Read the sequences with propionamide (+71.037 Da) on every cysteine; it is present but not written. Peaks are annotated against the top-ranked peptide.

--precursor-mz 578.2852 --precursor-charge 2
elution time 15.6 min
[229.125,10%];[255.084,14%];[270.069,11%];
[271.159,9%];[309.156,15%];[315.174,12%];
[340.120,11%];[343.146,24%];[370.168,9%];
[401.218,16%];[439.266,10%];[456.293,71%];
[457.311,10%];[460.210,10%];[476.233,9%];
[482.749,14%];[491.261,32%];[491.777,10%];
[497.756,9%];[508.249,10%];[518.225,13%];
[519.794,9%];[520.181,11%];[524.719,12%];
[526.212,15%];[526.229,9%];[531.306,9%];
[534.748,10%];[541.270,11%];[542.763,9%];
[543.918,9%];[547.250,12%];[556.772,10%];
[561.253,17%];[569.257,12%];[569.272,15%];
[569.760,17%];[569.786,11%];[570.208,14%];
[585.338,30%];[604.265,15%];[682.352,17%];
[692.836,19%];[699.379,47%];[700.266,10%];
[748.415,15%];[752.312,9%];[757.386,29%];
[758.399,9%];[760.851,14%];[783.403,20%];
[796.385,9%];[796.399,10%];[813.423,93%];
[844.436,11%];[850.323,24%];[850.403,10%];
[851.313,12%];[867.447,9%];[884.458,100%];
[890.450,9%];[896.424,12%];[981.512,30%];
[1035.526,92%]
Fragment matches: y4 = 456.29; y5 = 585.34; y6 = 699.38; y7 = 813.42; y8 = 884.46; y9 = 981.51; y9^2 = 491.26; b3 = 343.15; b6 = 700.27; y4-NH3 = 439.27; y6-NH3 = 682.35; y7-NH3 = 796.40; y9-NH3^2 = 482.75; precursor-H2O^2 = 569.27; PANNE internal = 526.23
Hits:
1. CPANNEPIAR - 99%
Modified residues: only the fixed ones; Formula: C47H78N16O16S; Theoretical neutral mass: 1154.5502 Da; Share of listed intensity explained: 43%; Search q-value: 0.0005; From protein: Alpha-aminoadipic semialdehyde dehydrogenase (ALDH7A1, P49419); Organism: Homo sapiens; Specificity: one end was not made by the enzyme; Order taken from the database: P7-R10

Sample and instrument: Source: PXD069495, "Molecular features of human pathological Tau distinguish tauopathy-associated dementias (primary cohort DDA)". The sample derives from Homo sapiens. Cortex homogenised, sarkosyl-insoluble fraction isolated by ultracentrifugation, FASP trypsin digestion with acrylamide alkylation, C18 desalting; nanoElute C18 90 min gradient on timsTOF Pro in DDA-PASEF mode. Experimental condition: material: cerebral cortex; clinical group: chronic traumatic encephalopathy; extract: sarkosyl-insoluble fraction. Digestion: trypsin. Instrument of acquisition: timsTOF Pro.